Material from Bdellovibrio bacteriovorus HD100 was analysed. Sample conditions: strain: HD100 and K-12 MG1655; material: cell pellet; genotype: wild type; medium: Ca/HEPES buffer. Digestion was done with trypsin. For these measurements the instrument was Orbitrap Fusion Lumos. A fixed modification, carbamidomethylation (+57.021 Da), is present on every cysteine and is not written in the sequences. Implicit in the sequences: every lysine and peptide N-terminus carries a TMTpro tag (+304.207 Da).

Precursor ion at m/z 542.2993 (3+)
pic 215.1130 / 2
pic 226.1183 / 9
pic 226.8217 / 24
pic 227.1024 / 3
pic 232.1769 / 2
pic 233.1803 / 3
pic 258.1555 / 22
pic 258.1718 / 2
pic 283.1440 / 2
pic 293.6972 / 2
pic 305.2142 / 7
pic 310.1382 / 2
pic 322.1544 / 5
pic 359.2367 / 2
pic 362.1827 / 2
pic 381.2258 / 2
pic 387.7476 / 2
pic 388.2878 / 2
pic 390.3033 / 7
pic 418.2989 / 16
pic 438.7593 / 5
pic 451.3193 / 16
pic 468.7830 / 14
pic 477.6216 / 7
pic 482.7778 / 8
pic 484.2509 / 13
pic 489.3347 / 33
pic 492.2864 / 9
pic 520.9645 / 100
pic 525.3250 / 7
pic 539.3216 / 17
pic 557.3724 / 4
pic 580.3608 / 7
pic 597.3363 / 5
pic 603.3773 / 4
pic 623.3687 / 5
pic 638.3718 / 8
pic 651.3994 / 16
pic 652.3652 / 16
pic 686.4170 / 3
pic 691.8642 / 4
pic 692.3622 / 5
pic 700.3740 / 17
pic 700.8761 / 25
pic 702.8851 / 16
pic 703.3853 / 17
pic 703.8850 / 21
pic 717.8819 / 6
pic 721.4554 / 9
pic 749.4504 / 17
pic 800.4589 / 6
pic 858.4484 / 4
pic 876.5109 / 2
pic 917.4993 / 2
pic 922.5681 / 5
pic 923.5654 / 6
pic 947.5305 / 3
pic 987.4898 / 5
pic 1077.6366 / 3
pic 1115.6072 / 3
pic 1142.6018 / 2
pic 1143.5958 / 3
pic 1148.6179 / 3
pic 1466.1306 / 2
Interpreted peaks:
322.1544  y2
418.2989  b1
482.7778  b5^2
1077.6366  b6
539.3216  b6^2
652.3652  b8^2
258.1555  y2-64
484.2509  y4-64
597.3363  y5-64
858.4484  y7-64
987.4898  y8-64
1143.5958  y9-64
557.3724  b2-17
686.4170  b3-17
800.4589  b4-17
947.5305  b5-17
390.3033  a1
520.9645  parent-64^3
305.2142  tag ion
Best candidate: LRENFLPEM[Oxidation]R
Match confidence: probable
PTMs: oxidation on M9; Monoisotopic mass: 1623.8728 Da; Explained intensity: 41%; Bond coverage: 4 of 9; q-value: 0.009